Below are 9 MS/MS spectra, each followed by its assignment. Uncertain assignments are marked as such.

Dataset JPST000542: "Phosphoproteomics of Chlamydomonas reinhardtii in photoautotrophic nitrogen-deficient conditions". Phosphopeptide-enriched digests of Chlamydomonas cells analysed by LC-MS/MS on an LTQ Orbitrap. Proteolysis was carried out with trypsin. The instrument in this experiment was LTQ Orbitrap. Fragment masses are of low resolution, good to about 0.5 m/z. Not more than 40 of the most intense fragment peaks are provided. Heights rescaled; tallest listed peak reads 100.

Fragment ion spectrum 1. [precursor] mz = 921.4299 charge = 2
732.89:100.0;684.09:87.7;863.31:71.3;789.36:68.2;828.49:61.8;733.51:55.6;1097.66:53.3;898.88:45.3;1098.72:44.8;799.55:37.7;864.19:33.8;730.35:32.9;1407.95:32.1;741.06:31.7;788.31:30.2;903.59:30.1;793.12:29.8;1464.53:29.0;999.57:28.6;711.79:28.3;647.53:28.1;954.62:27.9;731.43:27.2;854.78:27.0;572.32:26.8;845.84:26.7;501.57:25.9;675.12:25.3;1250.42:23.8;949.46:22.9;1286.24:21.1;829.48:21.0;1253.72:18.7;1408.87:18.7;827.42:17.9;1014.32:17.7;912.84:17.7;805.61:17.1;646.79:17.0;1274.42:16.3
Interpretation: S(+79.97)PLGPGGVGLVSAAS(+79.97)GSLR (0.50); else S(+79.97)PLGPGGVGLVSAASGS(+79.97)LR (0.45)
The doubt is over which residue is modified.
Peak assignments, assuming the first:
501.57 → y5-H3PO4
572.32 → y6-H3PO4 or b6-NH3
647.53 → b8-H3PO4
684.09 → y16-H3PO4^2+
730.35 → y8-H3PO4
732.89 → y16^2+
789.36 → y18-H3PO4^2+ or y17^2+
828.49 → y8
912.84 → precursor-H2O^2+
999.57 → y11-H3PO4
1097.66 → y11
1253.72 → y13
1407.95 → y15
1408.87 → y15 13C

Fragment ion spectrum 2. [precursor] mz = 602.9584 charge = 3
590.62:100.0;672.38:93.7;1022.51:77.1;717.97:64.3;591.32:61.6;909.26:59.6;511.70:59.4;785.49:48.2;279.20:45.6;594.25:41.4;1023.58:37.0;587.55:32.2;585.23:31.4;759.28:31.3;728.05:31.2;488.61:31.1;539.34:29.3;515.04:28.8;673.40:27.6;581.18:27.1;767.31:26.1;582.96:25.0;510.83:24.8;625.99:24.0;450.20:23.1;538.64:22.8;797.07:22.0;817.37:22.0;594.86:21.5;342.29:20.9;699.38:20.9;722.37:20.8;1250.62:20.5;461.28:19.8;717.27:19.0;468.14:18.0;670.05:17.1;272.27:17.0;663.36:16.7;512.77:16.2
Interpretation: S(+79.97)AGSGSTAPLLIDPSTPR (0.35); else SAGS(+79.97)GSTAPLLIDPSTPR (0.25); else SAGSGS(+79.97)TAPLLIDPSTPR (0.20); else SAGSGST(+79.97)APLLIDPSTPR (0.05)
The doubt is over which residue is modified.
Peak assignments, assuming the first:
272.27 → y2
279.20 → y5^2+
342.29 → b5-H3PO4
511.70 → b11^2+
539.34 → y5-H2O
590.62 → y11^2+
625.99 → b13^2+
672.38 → y6
673.40 → y6 13C
699.38 → b8
717.97 → b15^2+
785.49 → y7
817.37 → b17^2+
909.26 → b10
1022.51 → b11
1023.58 → b11 13C
1250.62 → b13

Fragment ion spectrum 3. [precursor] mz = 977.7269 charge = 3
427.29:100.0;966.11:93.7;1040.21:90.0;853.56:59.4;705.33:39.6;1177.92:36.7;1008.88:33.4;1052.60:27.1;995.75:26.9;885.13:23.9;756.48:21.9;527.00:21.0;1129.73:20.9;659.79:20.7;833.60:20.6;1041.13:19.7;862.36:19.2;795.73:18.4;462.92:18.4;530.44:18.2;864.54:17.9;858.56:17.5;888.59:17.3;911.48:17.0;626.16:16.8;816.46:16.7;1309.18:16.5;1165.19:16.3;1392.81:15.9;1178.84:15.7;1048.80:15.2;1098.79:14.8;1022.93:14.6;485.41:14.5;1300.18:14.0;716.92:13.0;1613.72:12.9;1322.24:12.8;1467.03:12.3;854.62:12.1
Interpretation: DM(+15.99)ADGAGTTS(+79.97)PQNT(+79.97)PC(+57.02)VQAPPELQNR (0.65); else DM(+15.99)ADGAGTT(+79.97)SPQNT(+79.97)PC(+57.02)VQAPPELQNR (0.10); else DM(+15.99)ADGAGTT(+79.97)S(+79.97)PQNTPC(+57.02)VQAPPELQNR (0.05); else another sequence or form (0.20)
The doubt is over which residue is modified.
Peak assignments, assuming the first:
427.29 → y7^2+
462.92 → y8^2+
527.00 → y9^2+
530.44 → y4
705.33 → y12^2+
756.48 → y6
795.73 → y13^2+
853.56 → y7
854.62 → y7 13C
1040.21 → b19^2+
1048.80 → y17^2+
1052.60 → y9
1177.92 → y20^2+
1322.24 → b24^2+

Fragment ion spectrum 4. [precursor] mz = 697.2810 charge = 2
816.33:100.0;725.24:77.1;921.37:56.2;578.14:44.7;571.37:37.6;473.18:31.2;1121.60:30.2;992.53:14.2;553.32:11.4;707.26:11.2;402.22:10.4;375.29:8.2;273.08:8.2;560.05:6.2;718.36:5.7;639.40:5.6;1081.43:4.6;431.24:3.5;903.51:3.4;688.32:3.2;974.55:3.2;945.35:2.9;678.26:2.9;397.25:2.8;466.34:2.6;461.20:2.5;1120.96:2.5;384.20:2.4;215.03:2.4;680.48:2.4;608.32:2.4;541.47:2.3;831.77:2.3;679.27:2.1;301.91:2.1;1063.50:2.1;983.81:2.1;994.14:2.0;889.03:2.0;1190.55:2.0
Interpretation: DVSFEFPVAESS(+79.97) (0.75); else DVSFEFPVAES(+79.97)S (0.25)
The doubt is over which residue is modified.
Peak assignments, assuming the first:
215.03 → b2
273.08 → y2
375.29 → y4-H3PO4
384.20 → y3-H2O
402.22 → y3
431.24 → b4-H2O
473.18 → y4
571.37 → y6-H3PO4
578.14 → b5
688.32 → precursor-H2O^2+
707.26 → b6-H2O
718.36 → y7-H3PO4
725.24 → b6
816.33 → y7
903.51 → b8-H2O
921.37 → b8
945.35 → y8
974.55 → b9-H2O
992.53 → b9
1081.43 → y10-H3PO4
1121.60 → b10
1190.55 → b11-H2O

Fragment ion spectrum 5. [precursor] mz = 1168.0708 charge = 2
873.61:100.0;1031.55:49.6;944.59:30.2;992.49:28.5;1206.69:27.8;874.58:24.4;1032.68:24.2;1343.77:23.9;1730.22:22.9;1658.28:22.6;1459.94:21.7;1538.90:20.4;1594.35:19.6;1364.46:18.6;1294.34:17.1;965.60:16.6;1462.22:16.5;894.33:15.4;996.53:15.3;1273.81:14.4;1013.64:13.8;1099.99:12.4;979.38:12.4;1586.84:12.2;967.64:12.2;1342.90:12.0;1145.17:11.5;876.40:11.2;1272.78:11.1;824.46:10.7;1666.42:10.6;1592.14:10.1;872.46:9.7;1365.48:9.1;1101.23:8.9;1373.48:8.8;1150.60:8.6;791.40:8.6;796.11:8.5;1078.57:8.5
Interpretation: LPS(+79.97)SAAAAQDAGALSAPLLM(+15.99)LDR (0.50); else LPSS(+79.97)AAAAQDAGALSAPLLM(+15.99)LDR (0.40)
The doubt is over which residue is modified.
Peak assignments, assuming the first:
873.61 → y7
874.58 → y7 13C
894.33 → b10-H3PO4
944.59 → y8
965.60 → b11-H3PO4
992.49 → b10
1031.55 → y9
1032.68 → y9 13C
1206.69 → b14-H3PO4
1272.78 → y12
1343.77 → y13
1586.84 → y15

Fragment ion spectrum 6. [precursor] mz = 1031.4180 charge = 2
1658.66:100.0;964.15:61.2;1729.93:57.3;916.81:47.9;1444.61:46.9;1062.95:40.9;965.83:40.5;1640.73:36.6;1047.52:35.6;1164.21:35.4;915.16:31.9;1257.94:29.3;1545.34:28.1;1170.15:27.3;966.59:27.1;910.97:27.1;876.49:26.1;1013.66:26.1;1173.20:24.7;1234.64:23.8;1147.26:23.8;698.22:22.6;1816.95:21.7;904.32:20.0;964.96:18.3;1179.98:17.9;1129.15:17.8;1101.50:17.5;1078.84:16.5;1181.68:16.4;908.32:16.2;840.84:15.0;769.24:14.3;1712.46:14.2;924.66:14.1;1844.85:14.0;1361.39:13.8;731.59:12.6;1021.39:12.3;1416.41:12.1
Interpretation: NT(+79.97)PNSM(+15.99)SSADDDITIASNL (0.50); else NTPNS(+79.97)M(+15.99)SSADDDITIASNL (0.30); else NTPNSM(+15.99)S(+79.97)SADDDITIASNL (0.10); else NTPNSM(+15.99)SS(+79.97)ADDDITIASNL (0.05)
The doubt is over which residue is modified.
Peak assignments, assuming the first:
731.59 → y7
915.16 → b8
1101.50 → b10
1234.64 → y12
1444.61 → b13
1545.34 → b14
1640.73 → b15-H2O
1658.66 → b15
1729.93 → b16
1816.95 → b17

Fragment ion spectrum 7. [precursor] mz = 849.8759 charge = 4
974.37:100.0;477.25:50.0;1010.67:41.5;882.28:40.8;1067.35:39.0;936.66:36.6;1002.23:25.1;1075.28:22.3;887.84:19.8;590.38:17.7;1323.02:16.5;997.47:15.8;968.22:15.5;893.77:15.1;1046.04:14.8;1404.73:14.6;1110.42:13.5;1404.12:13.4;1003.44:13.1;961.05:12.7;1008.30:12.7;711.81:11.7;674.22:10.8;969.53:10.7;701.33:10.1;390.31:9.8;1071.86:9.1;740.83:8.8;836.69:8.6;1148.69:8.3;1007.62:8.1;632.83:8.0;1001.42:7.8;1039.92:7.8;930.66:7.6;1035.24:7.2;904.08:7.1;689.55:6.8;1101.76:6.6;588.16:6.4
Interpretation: EM(+15.99)VDDLFQGGFGAGGTHNAVLSS(+79.97)QEYLSQSR (0.60); else EM(+15.99)VDDLFQGGFGAGGTHNAVLS(+79.97)SQEYLSQSR (0.25); else EM(+15.99)VDDLFQGGFGAGGTHNAVLSSQEY(+79.97)LSQSR (0.10)
The doubt is over which residue is modified.
Peak assignments, assuming the first:
390.31 → y3
477.25 → y4
588.16 → b5-H2O
590.38 → y5
632.83 → y10^2+
689.55 → y11^2+
701.33 → b6-H2O
882.28 → y7
893.77 → y25^3+
961.05 → b19^2+
969.53 → y27^3+
1001.42 → b20-H2O^2+
1007.62 → y18^2+
1010.67 → b20^2+ or y8
1067.35 → b21^2+
1071.86 → y20^2+
1101.76 → b22-H2O^2+
1110.42 → b22^2+
1323.02 → b25^2+
1404.12 → b26^2+

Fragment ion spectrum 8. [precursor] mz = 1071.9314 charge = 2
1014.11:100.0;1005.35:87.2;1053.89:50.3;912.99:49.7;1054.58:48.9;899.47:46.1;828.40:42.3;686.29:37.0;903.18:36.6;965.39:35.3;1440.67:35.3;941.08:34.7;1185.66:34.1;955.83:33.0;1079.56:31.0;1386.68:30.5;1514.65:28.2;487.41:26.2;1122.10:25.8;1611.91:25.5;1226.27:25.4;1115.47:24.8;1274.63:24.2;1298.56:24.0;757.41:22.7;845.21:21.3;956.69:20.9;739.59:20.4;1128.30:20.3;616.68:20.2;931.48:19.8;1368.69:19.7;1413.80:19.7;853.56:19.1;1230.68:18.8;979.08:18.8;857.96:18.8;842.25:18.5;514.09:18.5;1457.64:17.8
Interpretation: SDT(+79.97)GSTTDLASQAAATAATS(+79.97)R (0.25); else S(+79.97)DTGSTTDLASQAAATAATS(+79.97)R (0.15); else SDTGS(+79.97)TTDLASQAAATAATS(+79.97)R (0.15); else SDT(+79.97)GSTTDLASQAAATAAT(+79.97)SR (0.10); else another sequence or form (0.35)
The doubt is over which residue is modified.
Peak assignments, assuming the first:
487.41 → y5-H3PO4
514.09 → y4
686.29 → y6
757.41 → y7
828.40 → y8
845.21 → b8
899.47 → y9
931.48 → b10-H3PO4
1185.66 → y12
1298.56 → y13 or b13-NH3
1368.69 → b14-H2O
1386.68 → b14
1413.80 → y14
1457.64 → b15
1514.65 → y15

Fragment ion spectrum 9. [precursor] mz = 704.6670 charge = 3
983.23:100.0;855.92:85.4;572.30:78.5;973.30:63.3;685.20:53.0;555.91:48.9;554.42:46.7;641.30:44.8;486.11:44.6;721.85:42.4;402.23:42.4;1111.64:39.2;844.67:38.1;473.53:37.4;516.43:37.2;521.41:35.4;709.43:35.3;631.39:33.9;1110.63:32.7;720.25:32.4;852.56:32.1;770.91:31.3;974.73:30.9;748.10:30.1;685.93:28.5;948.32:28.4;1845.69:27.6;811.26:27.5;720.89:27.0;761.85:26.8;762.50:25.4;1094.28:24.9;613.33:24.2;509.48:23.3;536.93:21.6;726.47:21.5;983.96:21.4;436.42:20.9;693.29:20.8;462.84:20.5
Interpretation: S(+79.97)EGGTSEQLAADAAATVAALAK (0.50); else SEGGTS(+79.97)EQLAADAAATVAALAK (0.25); else SEGGT(+79.97)SEQLAADAAATVAALAK (0.15)
The doubt is over which residue is modified.
Peak assignments, assuming the first:
402.23 → y4
436.42 → b9-H3PO4^2+
473.53 → y5
536.93 → y12^2+
554.42 → y6-H2O
555.91 → b11^2+
572.30 → y6
685.20 → b14^2+
693.29 → y15^2+
720.25 → b15^2+
721.85 → b16-H3PO4^2+
726.47 → y8-H2O
761.85 → b16-H2O^2+
770.91 → b16^2+
811.26 → b17-H2O^2+
855.92 → b18^2+
948.32 → b20^2+
973.30 → y21^2+
974.73 → b21-H2O^2+
983.23 → b21^2+
1094.28 → b11-NH3
1111.64 → b11